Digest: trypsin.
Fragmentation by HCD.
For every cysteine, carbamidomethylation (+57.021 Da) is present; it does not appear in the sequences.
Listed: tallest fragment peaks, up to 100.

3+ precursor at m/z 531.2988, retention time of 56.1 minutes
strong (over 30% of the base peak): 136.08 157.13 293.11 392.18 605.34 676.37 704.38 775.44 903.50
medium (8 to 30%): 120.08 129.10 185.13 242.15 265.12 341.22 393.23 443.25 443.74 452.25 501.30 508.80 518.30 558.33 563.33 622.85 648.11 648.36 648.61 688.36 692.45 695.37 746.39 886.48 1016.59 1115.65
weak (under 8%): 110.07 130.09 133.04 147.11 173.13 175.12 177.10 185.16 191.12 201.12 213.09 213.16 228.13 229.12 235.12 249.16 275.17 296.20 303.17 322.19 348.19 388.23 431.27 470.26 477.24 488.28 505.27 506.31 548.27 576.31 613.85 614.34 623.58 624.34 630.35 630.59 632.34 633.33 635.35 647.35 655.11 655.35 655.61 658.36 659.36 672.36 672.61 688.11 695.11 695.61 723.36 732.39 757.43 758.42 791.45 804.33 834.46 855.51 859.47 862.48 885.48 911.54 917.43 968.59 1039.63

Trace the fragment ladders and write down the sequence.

For the precursor at m/z 531.2988 in charge state 3+, the neutral mass is 1590.875 Da.

Take water plus a proton (19.018) as the start and read the y series from the C-terminus:
y1 147.11: +128.09 = K
y? 275.17: +128.06 = a gap that may be Q, or A + G (this step gives no order)
y? 431.27: +156.10 = R
y? 518.30: +87.03 = S
y? 605.34: +87.04 = S
y? 676.37: +71.03 = A
y? 775.44: +99.07 = V
y? 903.50: +128.06 = Q
y? 1016.59: +113.09 = L/I
y? 1115.65: +99.06 = V
From the last y ion to the intact peptide (MH+): 476.23 = a gap (residues unknown)

b series, N-terminal residue first, counted from a proton (1.007):
b2 185.13: +184.12 = a gap that may be A + L/I (this step gives no order)
b3 348.19: +163.06 = Y
b5 576.31: +228.12 = a gap that may be D + L/I, or E + V (this step gives no order)

Given the precursor mass, the b ion at 348.19 and the y ion at 1115.65 break bonds that are 129.05 apart: E

Result: <184.12>YEVLQVASSR<128.06>K, incomplete where a mass is shown. Leu and Ile weigh the same, so both are written L.

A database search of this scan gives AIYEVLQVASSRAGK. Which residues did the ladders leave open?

184.12: AI, 184.121 by calculation
128.06: AG, 128.059 by calculation
The peptide's calculated mass is 1590.873 Da.

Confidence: almost certain, 99%
Identified fragments: y1-H2O (129.10), y1-NH3 (130.09), imm Y (136.08), y1 (147.11), a2 (157.13), b2 (185.13), internal VL-CO (185.16), internal EV-CO (201.12), internal VL (213.16), internal QV (228.13), internal EV (229.12), internal LQ (242.15), internal YE-CO (265.12), y3 (275.17), internal YE (293.11), y6^2 (303.17), internal VLQ (341.22), b3 (348.19), y8^2 (388.23), internal YEV (392.18), y4 (431.27), y9-H2O^2 (443.25), y9-NH3^2 (443.74), y9^2 (452.25), internal EVLQ (470.26), internal IYEV (505.27), y10^2 (508.80), y5 (518.30), y11^2 (558.33), b5 (576.31), y6 (605.34), y12-H2O^2 (613.85), y12-NH3^2 (614.34), y12^2 (622.85), y7-H2O (658.36), b12^2 (659.36), y7 (676.37), y13^2 (704.38), y8-H2O (757.43), y8-NH3 (758.42), y8 (775.44), y9-NH3 (886.48), y9 (903.50), y10 (1016.59), y11 (1115.65)